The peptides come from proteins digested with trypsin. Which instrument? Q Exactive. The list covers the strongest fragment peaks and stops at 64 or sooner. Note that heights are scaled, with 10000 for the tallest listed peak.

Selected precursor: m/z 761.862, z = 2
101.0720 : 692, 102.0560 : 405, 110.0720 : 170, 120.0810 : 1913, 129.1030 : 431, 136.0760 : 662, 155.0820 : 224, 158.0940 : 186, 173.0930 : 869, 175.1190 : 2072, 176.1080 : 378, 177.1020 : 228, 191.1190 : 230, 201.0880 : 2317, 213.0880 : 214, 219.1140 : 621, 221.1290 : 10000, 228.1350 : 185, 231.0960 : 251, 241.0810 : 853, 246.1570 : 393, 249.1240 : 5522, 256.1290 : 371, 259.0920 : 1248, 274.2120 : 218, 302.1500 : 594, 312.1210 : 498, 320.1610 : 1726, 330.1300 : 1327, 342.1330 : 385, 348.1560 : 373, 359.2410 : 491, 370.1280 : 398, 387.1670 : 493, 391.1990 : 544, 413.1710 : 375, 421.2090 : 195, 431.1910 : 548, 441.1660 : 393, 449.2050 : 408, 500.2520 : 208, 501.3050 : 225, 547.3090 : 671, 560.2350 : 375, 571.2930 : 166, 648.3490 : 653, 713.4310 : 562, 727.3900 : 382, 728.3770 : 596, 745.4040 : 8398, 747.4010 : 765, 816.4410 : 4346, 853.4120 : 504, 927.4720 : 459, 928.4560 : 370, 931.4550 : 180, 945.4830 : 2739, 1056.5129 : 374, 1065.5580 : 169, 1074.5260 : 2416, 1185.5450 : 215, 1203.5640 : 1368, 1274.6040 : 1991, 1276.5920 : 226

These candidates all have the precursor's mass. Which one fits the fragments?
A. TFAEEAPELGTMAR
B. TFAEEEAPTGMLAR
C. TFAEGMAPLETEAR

Answer: B

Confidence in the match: firm, 99%
Fragment ions: 175.1190 y1, 246.1570 y2, 359.2410 y3, 648.3490 y6, 745.4040 y7, 816.4410 y8, 945.4830 y9, 1074.5260 y10, 1203.5640 y11, 1274.6040 y12, 249.1240 b2, 320.1610 b3, 449.2050 b4, 158.0940 y1-17, 727.3900 y7-18, 728.3770 y7-17, 927.4720 y9-18, 928.4560 y9-17, 1056.5129 y10-18, 302.1500 b3-18, 431.1910 b4-18, 560.2350 b5-18, 221.1290 a2, 421.2090 a4, 173.0930 int AE-28, 191.1190 int FA-28, 201.0880 int AE, 219.1140 int FA, 231.0960 int EE-28, 241.0810 int EE-18, 256.1290 int PTG, 259.0920 int EE, 312.1210 int AEE-18, 330.1300 int AEE, 348.1560 int FAE, 387.1670 int PTGM, 500.2520 int PTGML, 571.2930 int PTGMLA, 102.0560 imm(E), 120.0810 imm(F)